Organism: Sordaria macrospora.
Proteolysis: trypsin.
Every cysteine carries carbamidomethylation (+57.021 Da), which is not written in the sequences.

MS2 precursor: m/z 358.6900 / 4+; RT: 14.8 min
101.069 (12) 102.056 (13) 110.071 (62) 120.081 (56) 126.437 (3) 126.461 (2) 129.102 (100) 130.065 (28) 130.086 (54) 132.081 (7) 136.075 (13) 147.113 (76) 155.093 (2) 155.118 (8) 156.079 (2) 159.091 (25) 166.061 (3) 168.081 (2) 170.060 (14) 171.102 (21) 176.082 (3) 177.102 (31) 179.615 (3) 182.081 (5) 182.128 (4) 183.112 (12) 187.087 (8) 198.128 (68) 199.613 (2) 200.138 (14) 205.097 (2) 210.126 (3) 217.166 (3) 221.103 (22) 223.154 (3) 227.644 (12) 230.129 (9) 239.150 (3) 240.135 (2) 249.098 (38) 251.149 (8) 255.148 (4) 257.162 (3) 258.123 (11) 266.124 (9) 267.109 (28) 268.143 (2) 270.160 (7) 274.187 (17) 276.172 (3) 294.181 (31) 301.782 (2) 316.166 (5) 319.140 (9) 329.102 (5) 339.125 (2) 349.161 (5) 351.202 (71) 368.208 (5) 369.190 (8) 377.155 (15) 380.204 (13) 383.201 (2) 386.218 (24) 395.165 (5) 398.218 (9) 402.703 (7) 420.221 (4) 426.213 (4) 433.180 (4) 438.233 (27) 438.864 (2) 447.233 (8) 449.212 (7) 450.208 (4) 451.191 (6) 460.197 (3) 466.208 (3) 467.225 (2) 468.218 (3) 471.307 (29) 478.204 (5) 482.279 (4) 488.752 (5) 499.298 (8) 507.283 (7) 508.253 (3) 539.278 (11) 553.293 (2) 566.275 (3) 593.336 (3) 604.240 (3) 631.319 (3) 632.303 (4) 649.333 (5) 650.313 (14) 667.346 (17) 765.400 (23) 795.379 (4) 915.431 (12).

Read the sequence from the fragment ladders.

With a charge of 4+, the precursor at m/z 358.6900 amounts to 1430.731 Da as a neutral molecule.

Series: y; read from: C-terminus; start: water plus a proton (19.018):
y1 147.113: +128.095 = K
y2 294.181: +147.068 = F
y3 351.202: +57.021 = G
y4 438.233: +87.031 = S
y5 539.278: +101.045 = T
y6 667.346: +128.068 = Q
Remaining mass between the last y ion and MH+: 764.39 = an unassigned stretch

The b ladder begins at 1.007 (a proton) and is read from the N-terminus:
b2 200.138: +199.131 = a gap (could be A + K, in either order)
b3 386.218: +186.080 = W
b4 499.298: +113.080 = L/I
b6 765.400: +266.102 = a gap (could be E + H, in either order)

The steps fix {199.131}WL{266.102}QTSGFK, where a mass stands for residues that they leave open. Each L may be isoleucine.

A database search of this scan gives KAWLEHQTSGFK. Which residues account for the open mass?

The gap of 199.131 is KA, calculated 199.132.
The gap of 266.102 is EH, calculated 266.102.
Total: 1430.731 Da calculated, 1430.731 Da from the precursor.

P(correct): 99%
Matched peaks: 101.069 immonium Q | 102.056 immonium E | 110.071 immonium H | 120.081 immonium F | 129.102 y1-H2O | 130.086 y1-NH3 | 147.113 y1 | 159.091 immonium W | 177.102 int. GF-CO | 182.128 b2-H2O | 183.112 b2-NH3 | 200.138 b2 | 205.097 int. GF | 230.129 int. AW-CO | 249.098 int. EH-H2O | 258.123 int. AW | 266.124 int. HQ | 267.109 int. EH | 276.172 y2-H2O | 294.181 y2 | 351.202 y3 | 368.208 b3-H2O | 369.190 b3-NH3 | 377.155 int. EHQ-H2O | 383.201 b6++ | 386.218 b3 | 395.165 int. EHQ | 402.703 y7++ | 420.221 y4-H2O | 438.233 y4 | 447.233 b7++ | 467.225 y8++ | 471.307 a4 | 482.279 b4-NH3 | 488.752 b8-H2O++ | 499.298 b4 | 508.253 int. LEHQ | 539.278 y5 | 649.333 y6-H2O | 650.313 y6-NH3 | 667.346 y6 | 765.400 b6 | 915.431 y8-H2O